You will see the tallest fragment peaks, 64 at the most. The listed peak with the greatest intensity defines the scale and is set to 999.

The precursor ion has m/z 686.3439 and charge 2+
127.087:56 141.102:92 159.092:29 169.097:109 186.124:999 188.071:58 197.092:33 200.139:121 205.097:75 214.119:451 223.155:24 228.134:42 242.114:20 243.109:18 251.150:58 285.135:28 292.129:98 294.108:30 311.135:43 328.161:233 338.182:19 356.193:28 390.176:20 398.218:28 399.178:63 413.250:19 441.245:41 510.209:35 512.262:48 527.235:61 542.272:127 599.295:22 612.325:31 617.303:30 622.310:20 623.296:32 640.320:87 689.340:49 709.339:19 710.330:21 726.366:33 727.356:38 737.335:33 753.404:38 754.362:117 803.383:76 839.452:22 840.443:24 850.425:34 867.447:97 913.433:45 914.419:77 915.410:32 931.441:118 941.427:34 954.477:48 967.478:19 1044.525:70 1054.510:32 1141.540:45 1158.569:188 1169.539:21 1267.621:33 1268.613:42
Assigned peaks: 205.097 is y1+, 292.129 is y2+, 542.272 is y4+, 689.340 is y5+, 803.383 is y6+, 931.441 is y7+, 1044.525 is y8+, 1158.569 is y9+, 214.119 is b2+, 328.161 is b3+, 441.245 is b4+, 967.478 is b8+, 913.433 is y7-H2O+, 914.419 is y7-NH3+, 1141.540 is y9-NH3+, 197.092 is b2-NH3+, 311.135 is b3-NH3+, 186.124 is a2+, 413.250 is a4+, 200.139 is internal NI-CO, 223.155 is internal HI-CO, 228.134 is internal NI, 243.109 is internal QN, 251.150 is internal HI, 285.135 is internal FH, 338.182 is internal HIS, 356.193 is internal NIQ, 390.176 is internal QNF, 398.218 is internal FHI, 399.178 is internal NFH, 512.262 is internal NFHI, 527.235 is internal QNFH, 159.092 is imm. W, 915.410 is y7-NH3+ isotope
Leading candidate: NVNIQNFHISW
Confidence in the match: 99%
Mods: none; Theoretical neutral mass: 1370.6731 Da; Precursor mass error: +0.1 ppm; Matched intensity: 72%; Bonds covered: 9 of 10; Protein's organism: Homo sapiens; Neutral mass: 1370.673 Da; Termini: one end was not made by the enzyme; Residues whose order the peaks leave open: N1-V2

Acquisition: The sample derives from Homo sapiens. Conditions of this sample: material: kidney cells; treatment: proteasome inhibitor MG132; dose: 1 mM; time: 16 hours; medium: SILAC DMEM with 10% dialyzed fetal bovine serum; extract: K-ε-GG ubiquitin remnant peptide enrichment; method: SILAC (heavy Arg10/Lys6 vs light), Orbitrap Elite; silac mix: ASB11 overexpression (heavy) vs empty vector (light). Enzymatic digestion was performed using trypsin. Fragmented using HCD.